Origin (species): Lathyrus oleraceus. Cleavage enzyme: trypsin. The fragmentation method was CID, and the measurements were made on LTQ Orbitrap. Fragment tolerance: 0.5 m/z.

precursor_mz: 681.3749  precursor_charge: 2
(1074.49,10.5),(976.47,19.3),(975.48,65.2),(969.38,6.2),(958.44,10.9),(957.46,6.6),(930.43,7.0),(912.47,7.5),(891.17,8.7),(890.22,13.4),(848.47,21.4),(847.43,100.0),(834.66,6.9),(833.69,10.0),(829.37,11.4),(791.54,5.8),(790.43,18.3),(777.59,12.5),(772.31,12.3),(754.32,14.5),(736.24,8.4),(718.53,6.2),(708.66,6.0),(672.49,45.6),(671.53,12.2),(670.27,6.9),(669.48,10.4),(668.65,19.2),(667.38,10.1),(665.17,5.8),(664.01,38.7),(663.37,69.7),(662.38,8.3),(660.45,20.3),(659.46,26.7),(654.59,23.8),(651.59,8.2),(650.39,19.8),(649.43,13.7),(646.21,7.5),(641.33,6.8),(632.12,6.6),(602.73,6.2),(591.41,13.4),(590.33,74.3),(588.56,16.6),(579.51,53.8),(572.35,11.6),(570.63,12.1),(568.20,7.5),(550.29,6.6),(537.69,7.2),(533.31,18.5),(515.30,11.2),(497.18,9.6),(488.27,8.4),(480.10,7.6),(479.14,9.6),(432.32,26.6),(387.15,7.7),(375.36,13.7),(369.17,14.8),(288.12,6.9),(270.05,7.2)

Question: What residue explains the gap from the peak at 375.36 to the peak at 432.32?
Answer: The two peaks differ by 56.96; this matches glycine (G), residue mass 57.02.

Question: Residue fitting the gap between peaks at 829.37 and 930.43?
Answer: The gap comes to 101.06. The residue that fits is threonine (T), residue mass 101.05.

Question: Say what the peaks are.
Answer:
mz,ion
375.36,y3+
432.32,y4+
533.31,y5+
590.33,y6+
790.43,y8+
847.43,y9+
975.48,y10+
488.27,y10++
588.56,y12++
387.15,b4+
515.30,b5+
572.35,b6+
829.37,b9+
930.43,b10+
957.46,y10-H2O+
579.51,y12-H2O++
270.05,b3-H2O+
369.17,b4-H2O+
497.18,b5-H2O+
667.38,b7-H2O+
754.32,b8-H2O+
912.47,b10-H2O+
969.38,b11-H2O+
1074.49,b12+ or y11+
672.49,parent-H2O++
591.41,y6+ M+1
791.54,y8+ M+1
848.47,y9+ M+1
976.47,y10+ M+1

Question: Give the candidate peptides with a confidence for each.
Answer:
- VSTVQGLSGTGSLR | 0.99

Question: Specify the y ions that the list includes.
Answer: y3, y4, y5, y6, y8, y9, y10 and y12.

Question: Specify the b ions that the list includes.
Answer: b4, b5, b6, b9 and b10.

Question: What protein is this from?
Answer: Aspartate aminotransferase (KIW84_050769, A0A9D5ACJ8, Pisum sativum), residues 150 to 163.